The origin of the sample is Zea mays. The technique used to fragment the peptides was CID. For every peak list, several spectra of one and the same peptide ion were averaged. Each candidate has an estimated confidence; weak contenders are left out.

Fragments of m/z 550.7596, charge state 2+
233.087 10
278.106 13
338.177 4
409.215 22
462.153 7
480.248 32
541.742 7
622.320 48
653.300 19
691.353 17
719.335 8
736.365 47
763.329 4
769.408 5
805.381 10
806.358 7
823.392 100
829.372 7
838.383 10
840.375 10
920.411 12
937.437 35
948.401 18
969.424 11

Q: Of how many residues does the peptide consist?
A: Length: 10 residues.

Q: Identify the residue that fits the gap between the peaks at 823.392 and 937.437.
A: The match is asparagine (N): gap 114.045, residue mass 114.043.

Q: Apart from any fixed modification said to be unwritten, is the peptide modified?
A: Negative.

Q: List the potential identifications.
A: YNSNAAAAYR
How sure: firm, 99%

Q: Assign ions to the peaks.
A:
338.18 → y2
409.22 → y3
480.25 → y4
622.32 → y6
736.37 → y7
823.39 → y8
937.44 → y9
278.11 → b2
763.33 → b8
719.34 → y7-NH3
805.38 → y8-H2O
806.36 → y8-NH3
920.41 → y9-NH3
462.15 → b4-NH3
541.74 → precursor-H2O 2+